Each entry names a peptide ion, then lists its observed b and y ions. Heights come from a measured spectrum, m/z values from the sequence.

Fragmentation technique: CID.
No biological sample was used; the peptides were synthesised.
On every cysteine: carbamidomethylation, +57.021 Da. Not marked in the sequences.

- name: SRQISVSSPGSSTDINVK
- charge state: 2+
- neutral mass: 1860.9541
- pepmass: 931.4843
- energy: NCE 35
idx	Ion m/z	Intensity	annotation
1	360.22	14	y3
2	372.20	5	b3
3	460.74	1	y9++
4	473.31	40	y4
5	485.28	17	b4
6	500.26	1	b10++
7	509.26	4	y10++
8	572.32	15	b5
9	587.30	2	b12++
10	588.34	7	y5
11	596.30	3	y12++
12	645.83	1	y13++
13	671.38	45	b6
14	689.35	8	y14++
15	689.38	8	y6
16	695.33	4	b14++
17	751.88	5	b15++
18	758.42	24	b7
19	776.41	11	y7
20	808.90	8	b16++
21	809.92	8	y16++
22	845.45	98	b8
23	858.43	24	b17++
24	863.45	7	y8
25	920.47	6	y9
26	942.50	1	b9
27	999.52	12	b10
28	1017.52	59	y10
29	1086.55	19	b11
30	1104.55	15	y11
31	1173.59	13	b12
32	1191.59	24	y12
33	1274.63	7	b13
34	1290.65	8	y13
35	1377.69	10	y14
36	1389.66	100	b14
37	1490.77	3	y15
38	1502.74	24	b15
39	1616.79	16	b16
40	1618.83	5	y16
41	1715.86	11	b17

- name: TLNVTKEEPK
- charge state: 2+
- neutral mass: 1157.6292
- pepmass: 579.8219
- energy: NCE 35
idx	Ion m/z	Intensity	annotation
1	215.14	12	b2
2	244.17	47	y2
3	329.18	19	b3
4	329.20	19	b6++
5	366.20	1	y6++
6	373.21	5	y3
7	415.73	1	y7++
8	428.25	9	b4
9	458.24	2	b8++
10	472.76	100	y8++
11	502.25	13	y4
12	506.77	2	b9++
13	529.30	22	b5
14	630.35	18	y5
15	657.39	3	b6
16	731.39	86	y6
17	786.44	14	b7
18	830.46	33	y7
19	915.48	78	b8
20	944.50	73	y8
21	1012.53	3	b9
22	1057.59	1	y9

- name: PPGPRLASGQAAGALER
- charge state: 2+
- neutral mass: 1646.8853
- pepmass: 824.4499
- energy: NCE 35
idx	Ion m/z	Intensity	annotation
1	252.13	1	b3
2	304.16	2	y2
3	349.19	2	b4
4	408.22	1	y8++
5	417.24	1	b9++
6	417.25	1	y3
7	480.25	1	y10++
8	481.26	1	b10++
9	488.28	1	y4
10	505.29	2	b5
11	545.30	3	y5
12	552.30	1	b12++
13	572.31	1	y12++
14	616.33	5	b14++
15	616.34	5	y6
16	618.37	3	b6
17	650.36	14	y13++
18	672.87	2	b15++
19	687.38	2	y7
20	689.41	3	b7
21	698.89	8	y14++
22	727.40	19	y15++
23	737.39	6	b16++
24	775.92	7	y16++
25	776.44	6	b8
26	815.44	100	y8
27	833.46	2	b9
28	872.46	1	y9
29	959.49	4	y10
30	961.52	2	b10
31	1030.53	6	y11
32	1032.56	2	b11
33	1103.60	2	b12
34	1143.61	6	y12
35	1160.62	1	b13
36	1231.65	3	b14
37	1299.71	2	y13
38	1396.77	1	y14
39	1453.79	1	y15
40	1473.78	9	b16

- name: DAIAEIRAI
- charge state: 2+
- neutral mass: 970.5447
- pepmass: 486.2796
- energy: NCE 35
idx	Ion m/z	Intensity	annotation
1	132.10	1	y1
2	187.07	12	b2
3	203.14	11	y2
4	300.16	40	b3
5	301.19	5	y5++
6	336.71	1	y6++
7	359.24	20	y3
8	371.19	23	b4
9	385.21	4	b7++
10	393.25	39	y7++
11	420.73	11	b8++
12	428.77	5	y8++
13	472.32	33	y4
14	500.24	16	b5
15	601.37	32	y5
16	613.32	12	b6
17	672.40	100	y6
18	769.42	26	b7
19	785.49	6	y7
20	840.46	9	b8

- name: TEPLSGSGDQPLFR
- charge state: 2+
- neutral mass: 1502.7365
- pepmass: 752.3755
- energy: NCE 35
idx	Ion m/z	Intensity	annotation
1	231.10	1	b2
2	322.19	1	y2
3	328.15	1	b3
4	416.72	1	y7++
5	435.27	1	y3
6	441.23	1	b4
7	460.24	1	y8++
8	528.27	2	b5
9	532.26	8	y10++
10	532.32	8	y4
11	585.29	1	b6
12	588.80	1	y11++
13	637.33	100	y12++
14	660.38	3	y5
15	672.32	2	b7
16	701.85	1	y13++
17	729.34	1	b8
18	775.41	1	y6
19	832.43	4	y7
20	844.37	2	b9
21	919.46	2	y8
22	972.43	5	b10
23	976.48	6	y9
24	1063.52	6	y10
25	1069.48	1	b11
26	1176.60	1	y11
27	1182.56	1	b12
28	1273.65	3	y12
29	1329.63	1	b13

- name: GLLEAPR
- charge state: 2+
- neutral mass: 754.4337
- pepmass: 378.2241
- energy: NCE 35
idx	Ion m/z	Intensity	annotation
1	171.11	21	b2
2	175.12	1	y1
3	272.17	9	y2
4	284.20	35	b3
5	293.17	100	y5++
6	343.21	31	y3
7	349.71	1	y6++
8	413.24	20	b4
9	472.25	67	y4
10	484.28	6	b5
11	581.33	1	b6
12	585.34	64	y5

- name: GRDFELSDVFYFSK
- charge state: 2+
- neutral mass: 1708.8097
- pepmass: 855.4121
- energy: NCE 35
idx	Ion m/z	Intensity	annotation
1	329.16	7	b3
2	381.21	29	y3
3	403.20	1	b7++
4	453.22	1	y7++
5	476.23	4	b4
6	496.74	2	y8++
7	510.24	4	b9++
8	544.28	28	y4
9	553.28	1	y9++
10	583.78	3	b10++
11	605.27	23	b5
12	617.80	1	y10++
13	665.31	3	b11++
14	691.34	29	y11++
15	691.34	29	y5
16	718.35	14	b6
17	738.84	2	b12++
18	748.85	1	y12++
19	790.41	58	y6
20	805.38	8	b7
21	905.44	8	y7
22	920.41	100	b8
23	992.47	16	y8
24	1019.48	40	b9
25	1105.56	19	y9
26	1166.55	62	b10
27	1234.60	4	y10
28	1329.61	58	b11
29	1381.67	9	y11
30	1476.68	38	b12
31	1496.69	5	y12
32	1563.71	13	b13

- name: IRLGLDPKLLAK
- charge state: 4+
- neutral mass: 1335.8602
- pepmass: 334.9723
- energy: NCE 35
idx	Ion m/z	Intensity	annotation
1	135.60	1	b2++
2	147.11	20	y1
3	166.12	1	y3++
4	191.48	1	y5+++
5	192.14	1	b3++
6	218.15	16	y2
7	220.65	1	b4++
8	222.66	1	y4++
9	262.17	1	y7+++
10	270.19	55	b2
11	277.19	10	b5++
12	286.71	5	y5++
13	298.52	12	b8+++
14	331.23	1	y3
15	335.24	2	y6++
16	336.22	1	b9+++
17	356.57	2	y10+++
18	373.91	1	b10+++
19	383.23	14	b7++
20	383.28	14	b3
21	392.75	5	y7++
22	408.60	6	y11+++
23	440.30	15	b4
24	444.32	100	y4
25	447.28	1	b8++
26	449.29	2	y8++
27	477.80	2	y9++
28	503.82	1	b9++
29	534.34	1	y10++
30	553.38	23	b5
31	560.37	1	b10++
32	572.41	34	y5
33	612.40	1	y11++
34	668.41	1	b6
35	669.47	1	y6
36	765.46	1	b7

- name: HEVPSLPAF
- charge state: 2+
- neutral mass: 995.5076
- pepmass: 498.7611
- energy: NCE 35
idx	Ion m/z	Intensity	annotation
1	166.09	15	y1
2	232.12	1	b4++
3	237.12	4	y2
4	267.11	1	b2
5	332.18	2	b6++
6	334.18	100	y3
7	366.18	5	b3
8	380.70	23	b7++
9	416.22	46	b8++
10	447.26	3	y4
11	463.23	5	b4
12	534.29	3	y5
13	550.26	1	b5
14	631.34	5	y6
15	663.35	98	b6
16	730.41	1	y7
17	760.40	3	b7
18	831.44	29	b8

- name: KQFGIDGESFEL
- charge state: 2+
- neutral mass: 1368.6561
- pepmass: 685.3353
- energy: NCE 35
idx	Ion m/z	Intensity	annotation
1	257.16	2	b2
2	261.14	6	y2
3	345.18	1	b6++
4	404.23	6	b3
5	408.21	5	y3
6	438.22	1	b8++
7	461.25	3	b4
8	481.73	1	b9++
9	495.24	9	y4
10	555.27	6	b10++
11	574.33	49	b5
12	619.79	100	b11++
13	624.29	1	y5
14	681.31	1	y6
15	689.36	2	b6
16	746.38	3	b7
17	796.34	26	y7
18	875.43	34	b8
19	909.42	3	y8
20	962.46	20	b9
21	966.44	8	y9
22	1109.53	44	b10
23	1113.51	10	y10
24	1238.57	11	b11
25	1241.57	1	y11

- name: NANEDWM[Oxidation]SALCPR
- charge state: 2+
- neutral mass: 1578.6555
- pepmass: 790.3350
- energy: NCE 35
idx	Ion m/z	Intensity	annotation
1	272.17	40	y2
2	300.13	2	b3
3	352.18	1	y6++
4	429.17	7	b4
5	432.20	100	y3
6	544.20	11	b5
7	545.29	40	y4
8	576.25	2	y9++
9	616.32	17	y5
10	640.77	3	y10++
11	697.79	21	y11++
12	703.36	43	y6
13	730.28	8	b6
14	733.31	9	y12++
15	850.39	30	y7
16	877.31	18	b7
17	964.35	6	b8
18	1035.38	10	b9
19	1036.47	30	y8
20	1148.47	53	b10
21	1151.50	28	y9
22	1280.54	19	y10
23	1308.50	41	b11
24	1394.58	5	y11

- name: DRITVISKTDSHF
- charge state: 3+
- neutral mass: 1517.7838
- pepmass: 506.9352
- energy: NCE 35
idx	Ion m/z	Intensity	annotation
1	152.08	1	y2++
2	166.09	34	y1
3	253.11	5	y4++
4	272.14	4	b2
5	293.17	3	b5++
6	303.15	8	y2
7	349.71	4	b6++
8	367.68	7	y6++
9	385.22	7	b3
10	390.18	47	y3
11	393.23	65	b7++
12	411.19	24	y7++
13	457.28	9	b8++
14	467.74	22	y8++
15	486.27	68	b4
16	565.31	100	b10++
17	567.79	12	y10++
18	585.34	59	b5
19	606.25	46	y5
20	608.83	23	b11++
21	624.34	10	y11++
22	677.36	81	b12++
23	698.42	57	b6
24	702.39	5	y12++
25	734.35	17	y6
26	785.45	31	b7
27	821.38	26	y7
28	913.55	2	b8
29	934.46	2	y8
30	1033.53	1	y9
31	1216.65	1	b11